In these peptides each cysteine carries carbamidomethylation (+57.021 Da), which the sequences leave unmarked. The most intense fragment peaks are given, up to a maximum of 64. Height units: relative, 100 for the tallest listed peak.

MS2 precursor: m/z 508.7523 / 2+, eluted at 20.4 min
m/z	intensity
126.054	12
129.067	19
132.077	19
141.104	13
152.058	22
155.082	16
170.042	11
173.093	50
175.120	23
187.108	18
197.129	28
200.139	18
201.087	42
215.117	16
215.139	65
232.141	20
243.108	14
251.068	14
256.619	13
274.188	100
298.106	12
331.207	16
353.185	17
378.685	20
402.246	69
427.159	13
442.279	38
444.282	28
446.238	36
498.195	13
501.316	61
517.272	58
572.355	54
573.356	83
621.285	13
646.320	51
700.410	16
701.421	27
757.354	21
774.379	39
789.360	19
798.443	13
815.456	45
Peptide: EIQEAGDVR
Probability: 60%
Alternative assignments: ELQENEVR (confidence 35%)
More than one sequence is compatible with the scan.
Assignments (first sequence):
126.054	12	unknown
129.067	19	unknown
132.077	19	unknown
141.104	13	unknown
152.058	22	unknown
155.082	16	unknown
170.042	11	unknown
173.093	50	unknown
175.120	23	y1
187.108	18	unknown
197.129	28	unknown
200.139	18	unknown
201.087	42	unknown
215.117	16	unknown
215.139	65	a2
232.141	20	unknown
243.108	14	unknown
251.068	14	unknown
256.619	13	unknown
274.188	100	y2
298.106	12	unknown
331.207	16	unknown
353.185	17	b3-18
378.685	20	y7-18^2
402.246	69	unknown
427.159	13	unknown
442.279	38	unknown
444.282	28	unknown
446.238	36	y4
498.195	13	unknown
501.316	61	unknown
517.272	58	y5
572.355	54	unknown
573.356	83	unknown
621.285	13	unknown
646.320	51	y6
700.410	16	unknown
701.421	27	unknown
757.354	21	y7-17
774.379	39	y7
789.360	19	unknown
798.443	13	unknown
815.456	45	unknown

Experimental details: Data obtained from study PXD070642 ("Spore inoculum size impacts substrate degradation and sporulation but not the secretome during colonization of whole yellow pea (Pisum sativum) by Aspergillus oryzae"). Organisms in this study: Lathyrus oleraceus and Aspergillus oryzae RIB40. Experimental condition: material: aqueous extract of colonized pea; time: 7 days; medium: whole yellow pea (solid-state fermentation). The proteins had been digested by trypsin. MS instrument: Orbitrap Exploris 480.